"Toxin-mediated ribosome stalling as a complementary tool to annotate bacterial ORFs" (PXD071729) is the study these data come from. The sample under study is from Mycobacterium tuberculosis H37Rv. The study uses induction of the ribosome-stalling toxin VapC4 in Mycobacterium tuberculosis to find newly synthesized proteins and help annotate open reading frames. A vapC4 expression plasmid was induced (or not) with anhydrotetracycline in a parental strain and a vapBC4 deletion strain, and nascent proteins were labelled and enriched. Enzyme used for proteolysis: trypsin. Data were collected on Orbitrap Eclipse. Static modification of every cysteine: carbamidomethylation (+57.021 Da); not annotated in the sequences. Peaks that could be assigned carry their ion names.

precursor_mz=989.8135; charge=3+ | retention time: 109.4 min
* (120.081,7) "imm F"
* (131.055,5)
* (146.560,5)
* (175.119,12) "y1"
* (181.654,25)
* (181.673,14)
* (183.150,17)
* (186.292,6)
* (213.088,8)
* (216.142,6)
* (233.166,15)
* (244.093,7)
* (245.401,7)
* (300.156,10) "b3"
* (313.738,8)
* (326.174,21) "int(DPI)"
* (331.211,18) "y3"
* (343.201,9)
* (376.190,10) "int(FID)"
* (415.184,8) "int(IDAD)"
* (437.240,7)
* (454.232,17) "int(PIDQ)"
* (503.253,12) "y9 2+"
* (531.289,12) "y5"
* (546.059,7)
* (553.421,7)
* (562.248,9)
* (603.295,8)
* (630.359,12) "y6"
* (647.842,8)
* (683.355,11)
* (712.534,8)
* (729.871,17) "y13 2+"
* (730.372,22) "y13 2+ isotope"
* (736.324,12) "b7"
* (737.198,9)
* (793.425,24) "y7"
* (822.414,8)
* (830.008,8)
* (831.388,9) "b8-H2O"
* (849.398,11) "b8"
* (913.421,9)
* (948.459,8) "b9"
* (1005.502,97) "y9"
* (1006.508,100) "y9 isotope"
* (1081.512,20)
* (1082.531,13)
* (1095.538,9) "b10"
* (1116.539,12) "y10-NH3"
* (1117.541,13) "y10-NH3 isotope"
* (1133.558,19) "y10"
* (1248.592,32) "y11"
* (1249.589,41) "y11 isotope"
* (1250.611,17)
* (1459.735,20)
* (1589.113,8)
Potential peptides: {"LADASYDLVFIDADPIDQPDYVAEGVR": "99%"}
PTMs: none | Chemical formula: C133H199N31O46 | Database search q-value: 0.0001 | Protein match: Probable O-methyltransferase Rv1220c (Rv1220c, P9WJZ7) | Position in protein: 136-162 | Protein's organism: Mycobacterium tuberculosis | Precursor neutral mass: 2966.419 Da | Stretches of unproven order: L1-D3, A4-D7, I11-D14, P15-I16, P19-D20, A23-E24, G25-V26